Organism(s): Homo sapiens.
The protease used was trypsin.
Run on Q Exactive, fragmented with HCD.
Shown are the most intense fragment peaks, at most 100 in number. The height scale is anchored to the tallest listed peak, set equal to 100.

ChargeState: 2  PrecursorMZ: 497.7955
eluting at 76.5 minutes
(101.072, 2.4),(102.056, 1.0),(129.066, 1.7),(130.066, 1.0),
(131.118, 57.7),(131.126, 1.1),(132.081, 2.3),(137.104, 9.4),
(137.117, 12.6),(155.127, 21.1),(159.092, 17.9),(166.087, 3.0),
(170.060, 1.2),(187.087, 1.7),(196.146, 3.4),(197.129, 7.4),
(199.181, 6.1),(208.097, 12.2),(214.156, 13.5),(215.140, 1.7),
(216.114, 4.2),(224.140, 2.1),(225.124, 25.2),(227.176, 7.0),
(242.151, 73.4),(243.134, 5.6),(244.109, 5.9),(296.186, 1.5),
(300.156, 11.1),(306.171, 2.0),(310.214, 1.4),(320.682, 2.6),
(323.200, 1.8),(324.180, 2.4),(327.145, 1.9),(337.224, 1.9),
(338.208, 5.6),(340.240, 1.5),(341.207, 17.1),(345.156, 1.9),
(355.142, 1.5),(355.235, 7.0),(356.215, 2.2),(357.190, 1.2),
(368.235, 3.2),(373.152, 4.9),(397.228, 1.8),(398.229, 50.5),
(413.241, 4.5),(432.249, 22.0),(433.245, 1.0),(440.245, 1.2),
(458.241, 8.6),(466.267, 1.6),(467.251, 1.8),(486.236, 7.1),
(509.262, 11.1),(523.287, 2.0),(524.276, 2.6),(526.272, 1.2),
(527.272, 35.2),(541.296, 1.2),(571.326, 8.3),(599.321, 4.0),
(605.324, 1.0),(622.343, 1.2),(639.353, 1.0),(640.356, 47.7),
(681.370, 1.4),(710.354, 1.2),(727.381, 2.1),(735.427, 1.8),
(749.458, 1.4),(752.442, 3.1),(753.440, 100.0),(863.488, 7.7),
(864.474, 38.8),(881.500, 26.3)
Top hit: QLLISHQR
Confidence: low, 60%
Alternatives: LQLISHQR (very low, 30%)
These differ by one swap of neighbours.
Assigned peaks under the best match: 753.440 is y6, 242.151 is b2, 640.356 is y5, 527.272 is y4, 225.124 is b2-NH3, 214.156 is a2, 509.262 is y4-H2O, 227.176 is int(LL), 355.235 is b3, 199.181 is int(LL-CO), 338.208 is b3-NH3, 320.682 is y5 2+, 101.072 is a1, 224.140 is b2-H2O, 337.224 is b3-H2O, 735.427 is y6-H2O, 622.343 is y5-H2O